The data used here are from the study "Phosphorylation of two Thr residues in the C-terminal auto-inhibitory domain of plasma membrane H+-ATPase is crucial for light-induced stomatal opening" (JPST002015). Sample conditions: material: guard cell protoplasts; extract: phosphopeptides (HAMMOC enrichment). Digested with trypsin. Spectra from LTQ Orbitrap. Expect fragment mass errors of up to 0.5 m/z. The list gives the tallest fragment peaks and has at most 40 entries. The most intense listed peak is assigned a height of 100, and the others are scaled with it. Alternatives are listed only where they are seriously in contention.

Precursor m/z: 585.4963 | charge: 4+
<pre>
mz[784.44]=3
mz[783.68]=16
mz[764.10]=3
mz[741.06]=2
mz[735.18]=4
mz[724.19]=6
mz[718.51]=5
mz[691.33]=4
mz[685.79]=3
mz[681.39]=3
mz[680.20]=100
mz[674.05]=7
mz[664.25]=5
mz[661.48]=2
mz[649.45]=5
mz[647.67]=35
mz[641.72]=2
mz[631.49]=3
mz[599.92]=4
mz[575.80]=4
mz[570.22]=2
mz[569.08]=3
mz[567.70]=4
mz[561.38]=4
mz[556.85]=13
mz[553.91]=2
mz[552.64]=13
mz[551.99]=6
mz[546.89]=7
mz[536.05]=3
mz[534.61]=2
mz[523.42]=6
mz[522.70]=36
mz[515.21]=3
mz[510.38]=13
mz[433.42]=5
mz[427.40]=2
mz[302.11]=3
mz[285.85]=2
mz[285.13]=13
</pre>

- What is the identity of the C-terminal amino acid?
  R, that is, arginine.

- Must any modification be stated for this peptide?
  Yes - phosphorylation on S5.

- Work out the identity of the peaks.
  285.13 y5^2+ or b2-17 | 302.11 b2 | 599.92 y10^2+ | 647.67 y16^3+ or y17-98^3+ | 649.45 y11^2+ | 680.20 y17^3+

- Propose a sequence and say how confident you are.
  WDPDS[+79.9663]DMDVDDDRKPIPSR (95%)

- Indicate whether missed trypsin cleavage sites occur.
  The sequence shows 1: after R13.

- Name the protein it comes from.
  Histone deacetylase 19 (HDA19, O22446), residues 412 to 430 (not unique: other genes encoding it, 1).